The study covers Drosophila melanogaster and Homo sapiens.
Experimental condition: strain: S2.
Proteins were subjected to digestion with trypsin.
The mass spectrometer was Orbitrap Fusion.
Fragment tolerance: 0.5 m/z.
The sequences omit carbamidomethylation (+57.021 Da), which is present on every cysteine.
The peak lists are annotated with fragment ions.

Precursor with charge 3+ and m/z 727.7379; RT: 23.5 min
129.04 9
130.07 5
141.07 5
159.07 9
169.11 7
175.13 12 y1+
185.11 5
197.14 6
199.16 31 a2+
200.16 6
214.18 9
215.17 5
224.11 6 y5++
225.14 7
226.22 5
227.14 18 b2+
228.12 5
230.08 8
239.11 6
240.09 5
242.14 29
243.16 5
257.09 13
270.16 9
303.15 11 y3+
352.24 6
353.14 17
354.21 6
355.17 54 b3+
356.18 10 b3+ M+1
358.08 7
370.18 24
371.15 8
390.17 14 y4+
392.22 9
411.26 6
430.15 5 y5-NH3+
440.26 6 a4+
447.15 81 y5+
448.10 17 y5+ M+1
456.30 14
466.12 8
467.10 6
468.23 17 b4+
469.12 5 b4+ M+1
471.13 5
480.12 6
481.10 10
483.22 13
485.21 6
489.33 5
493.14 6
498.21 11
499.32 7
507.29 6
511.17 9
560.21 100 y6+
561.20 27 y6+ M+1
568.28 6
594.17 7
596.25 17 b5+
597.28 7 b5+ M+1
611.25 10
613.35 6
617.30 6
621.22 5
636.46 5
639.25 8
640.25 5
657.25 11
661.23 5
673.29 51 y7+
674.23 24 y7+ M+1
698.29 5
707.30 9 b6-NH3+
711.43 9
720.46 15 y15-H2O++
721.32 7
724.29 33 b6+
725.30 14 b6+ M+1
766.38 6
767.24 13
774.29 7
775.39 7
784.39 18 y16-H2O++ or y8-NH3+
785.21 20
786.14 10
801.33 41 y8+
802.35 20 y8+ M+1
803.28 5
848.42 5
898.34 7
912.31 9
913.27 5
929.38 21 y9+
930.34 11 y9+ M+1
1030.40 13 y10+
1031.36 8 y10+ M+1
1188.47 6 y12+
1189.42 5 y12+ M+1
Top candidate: IIQLQQPATGTTQQIIGSGAR (confidence 99%)
Mods: none
Formula: C93H161N29O31
Mass error: +0.2 ppm
Intensity explained: 57%
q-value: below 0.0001
Precursor neutral mass: 2180.192 Da
Order not shown by the fragments: P7-T9, G10-T11, G19-A20